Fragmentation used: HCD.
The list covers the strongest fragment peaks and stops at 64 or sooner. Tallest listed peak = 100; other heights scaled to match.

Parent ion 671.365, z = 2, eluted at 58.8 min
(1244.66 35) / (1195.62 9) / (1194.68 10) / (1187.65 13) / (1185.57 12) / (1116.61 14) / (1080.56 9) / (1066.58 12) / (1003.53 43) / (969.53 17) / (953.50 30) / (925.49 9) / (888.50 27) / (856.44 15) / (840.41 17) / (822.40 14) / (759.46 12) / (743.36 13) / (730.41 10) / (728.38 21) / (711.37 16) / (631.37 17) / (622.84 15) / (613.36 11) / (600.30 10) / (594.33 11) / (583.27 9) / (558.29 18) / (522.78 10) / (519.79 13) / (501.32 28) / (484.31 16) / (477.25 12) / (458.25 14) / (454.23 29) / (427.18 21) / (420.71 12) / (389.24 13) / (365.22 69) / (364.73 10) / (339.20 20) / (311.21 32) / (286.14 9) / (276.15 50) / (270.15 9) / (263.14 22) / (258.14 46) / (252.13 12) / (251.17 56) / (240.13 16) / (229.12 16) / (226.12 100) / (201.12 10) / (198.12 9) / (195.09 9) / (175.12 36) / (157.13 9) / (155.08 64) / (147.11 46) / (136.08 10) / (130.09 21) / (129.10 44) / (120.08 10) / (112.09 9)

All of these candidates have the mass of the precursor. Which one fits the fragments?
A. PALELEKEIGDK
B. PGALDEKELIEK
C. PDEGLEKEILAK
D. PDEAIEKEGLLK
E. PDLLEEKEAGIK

Selected: B, PGALDEKELIEK. Matched ions (b and y): 4 for A, 24 for B, 4 for C, 4 for D and 4 for E.

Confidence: firm
Peak assignments: 129.10 y1-H2O+; 130.09 y1-NH3+; 147.11 y1+; 155.08 b2+; 198.12 a3+; 201.12 int. LD-CO; 226.12 b3+; 229.12 int. LD; 258.14 y2-H2O+; 276.15 y2+; 311.21 a4+; 339.20 b4+; 389.24 y3+; 420.71 b8++; 454.23 b5+; 477.25 b9++; 484.31 y4-H2O+; 583.27 b6+; 594.33 y10++; 613.36 y5-H2O+; 622.84 y11++; 631.37 y5+; 711.37 b7+; 759.46 y6+; 822.40 b8-H2O+; 840.41 b8+; 888.50 y7+; 925.49 a9+; 953.50 b9+; 1003.53 y8+; 1066.58 b10+; 1116.61 y9+; 1187.65 y10+; 1195.62 b11+; 1244.66 y11+